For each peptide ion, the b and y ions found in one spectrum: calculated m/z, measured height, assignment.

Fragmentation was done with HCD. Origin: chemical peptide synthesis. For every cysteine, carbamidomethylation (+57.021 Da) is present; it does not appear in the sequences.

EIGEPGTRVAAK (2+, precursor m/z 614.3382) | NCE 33
1081.564 <40> (b11)
1010.527 <30> (b10)
985.543 <340> (y10)
928.521 <30> (y9)
799.478 <999> (y8)
702.426 <50> (y7)
645.404 <10> (y6)
549.817 <60> (y11(2+))
493.275 <100> (y10(2+))
464.764 <20> (y9(2+))
429.198 <50> (b4)
400.243 <320> (y8(2+))
300.155 <80> (b3)
289.187 <20> (y3)
243.134 <120> (b2)
218.150 <40> (y2)
147.113 <60> (y1)

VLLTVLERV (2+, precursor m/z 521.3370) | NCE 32
942.598 <110> (y8)
924.588 <20> (b8)
829.514 <999> (y7)
716.430 <859> (y6)
615.382 <350> (y5)
516.314 <340> (y4)
462.797 <40> (b8(2+))
427.292 <40> (b4)
415.261 <20> (y7(2+))
403.230 <80> (y3)
326.244 <50> (b3)
274.187 <50> (y2)
213.160 <559> (b2)
118.086 <20> (y1)

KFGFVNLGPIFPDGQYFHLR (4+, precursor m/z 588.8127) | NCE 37
1279.622 <160> (y10)
1132.553 <999> (y9)
1073.614 <170> (b10)
1035.501 <569> (y8)
920.474 <819> (y7)
863.477 <350> (b8)
735.394 <539> (y5)
693.372 <739> (b6)
640.315 <529> (y10(2+))
579.329 <330> (b5)
572.330 <519> (y4)
566.780 <899> (y9(2+))
518.254 <200> (y8(2+))
480.261 <280> (b4)
460.741 <170> (y7(2+))
425.262 <330> (y3)
347.190 <90> (b6(2+))
288.203 <270> (y2)
276.171 <100> (b2)
175.119 <450> (y1)